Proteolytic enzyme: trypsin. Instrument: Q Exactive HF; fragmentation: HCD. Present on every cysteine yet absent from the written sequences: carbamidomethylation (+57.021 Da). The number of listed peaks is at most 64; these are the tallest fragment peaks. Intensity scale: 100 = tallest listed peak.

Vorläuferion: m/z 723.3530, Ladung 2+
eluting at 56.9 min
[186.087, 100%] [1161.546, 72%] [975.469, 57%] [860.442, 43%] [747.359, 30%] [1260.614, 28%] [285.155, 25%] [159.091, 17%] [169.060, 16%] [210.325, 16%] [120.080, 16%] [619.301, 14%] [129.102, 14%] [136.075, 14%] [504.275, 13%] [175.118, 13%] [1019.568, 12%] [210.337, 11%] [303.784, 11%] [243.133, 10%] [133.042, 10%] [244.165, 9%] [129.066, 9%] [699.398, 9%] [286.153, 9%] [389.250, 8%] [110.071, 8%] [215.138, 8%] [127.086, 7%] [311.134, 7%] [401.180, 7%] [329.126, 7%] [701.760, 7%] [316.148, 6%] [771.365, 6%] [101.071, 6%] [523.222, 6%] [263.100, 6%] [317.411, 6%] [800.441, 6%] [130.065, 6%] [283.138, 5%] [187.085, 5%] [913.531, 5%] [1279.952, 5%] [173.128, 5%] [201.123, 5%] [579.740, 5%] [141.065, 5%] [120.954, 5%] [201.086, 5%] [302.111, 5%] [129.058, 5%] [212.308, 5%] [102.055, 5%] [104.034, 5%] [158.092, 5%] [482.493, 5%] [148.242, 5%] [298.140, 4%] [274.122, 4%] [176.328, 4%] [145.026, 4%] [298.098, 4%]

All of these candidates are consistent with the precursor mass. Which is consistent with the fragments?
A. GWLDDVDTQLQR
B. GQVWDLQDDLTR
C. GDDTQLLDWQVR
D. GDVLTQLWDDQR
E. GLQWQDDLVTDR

Which one? B, GQVWDLQDDLTR. Matches (b and y ions) = 1 for A, 11 for B, 1 for C, 1 for D and 1 for E.

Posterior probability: 0.99
Ions assigned: {"imm. Q": 101.071, "a2": 158.092, "imm. W": 159.091, "b2-NH3": 169.060, "y1": 175.118, "b2": 186.087, "internal LT": 215.138, "b3": 285.155, "internal VW": 286.153, "internal WD": 302.111, "y3": 389.250, "internal VWD": 401.180, "y4": 504.275, "y5": 619.301, "y6": 747.359, "y7": 860.442, "y8": 975.469, "y9": 1161.546, "y10": 1260.614}